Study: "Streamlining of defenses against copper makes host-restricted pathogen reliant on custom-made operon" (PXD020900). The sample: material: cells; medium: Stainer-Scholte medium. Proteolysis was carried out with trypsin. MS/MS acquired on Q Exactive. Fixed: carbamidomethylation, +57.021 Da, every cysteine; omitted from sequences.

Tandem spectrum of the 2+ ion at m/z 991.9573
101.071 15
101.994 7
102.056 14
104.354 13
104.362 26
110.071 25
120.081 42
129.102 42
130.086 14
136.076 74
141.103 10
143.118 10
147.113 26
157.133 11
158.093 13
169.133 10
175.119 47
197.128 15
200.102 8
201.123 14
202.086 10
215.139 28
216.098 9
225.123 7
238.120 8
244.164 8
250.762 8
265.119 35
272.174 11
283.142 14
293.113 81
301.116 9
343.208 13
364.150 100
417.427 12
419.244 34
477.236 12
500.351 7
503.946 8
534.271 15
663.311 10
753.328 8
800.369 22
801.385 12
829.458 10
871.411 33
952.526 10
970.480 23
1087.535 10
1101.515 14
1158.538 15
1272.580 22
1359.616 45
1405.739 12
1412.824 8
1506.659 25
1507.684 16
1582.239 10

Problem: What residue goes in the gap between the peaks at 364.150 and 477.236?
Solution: The separation is 113.086, consistent with leucine or isoleucine (L/I) at residue mass 113.084.

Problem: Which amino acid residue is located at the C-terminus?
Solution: That is arginine (R).

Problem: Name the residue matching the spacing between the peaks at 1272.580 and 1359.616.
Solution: The peaks are 87.036 apart, matching serine (S) with residue mass 87.032.

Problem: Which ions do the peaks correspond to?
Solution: 175.119 (y1 +R), 419.244 (y3 +MI), 534.271 (y4 +D), 663.311 (y5 +E), 800.369 (y6 +H), 871.411 (y7 +A), 970.480 (y8 +V), 1101.515 (y9 +M), 1158.538 (y10 +G), 1272.580 (y11 +N), 1359.616 (y12 +S), 293.113 (b2 +YE), 364.150 (b3 +A), 477.236 (b4 +L), 158.093 (y1-NH3), 801.385 (y14-H2O²⁺), 265.119 (a2), 102.056 (imm(E)), 110.071 (imm(H)), 120.081 (imm(F)), 136.076 (imm(Y))

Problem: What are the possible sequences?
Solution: YEALFSNGMVAHEDMIR (confident)

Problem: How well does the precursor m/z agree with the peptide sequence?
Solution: Against the calculated m/z of 991.9586, the error is -1.3 ppm.

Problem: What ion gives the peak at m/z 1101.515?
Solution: m/z 1101.515 corresponds to y9, i.e. the last 9 residues (MVAHEDMIR), charge 1+.

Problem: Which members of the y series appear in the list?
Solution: y1, y3, y4, y5, y6, y7, y8, y9, y10, y11 and y12.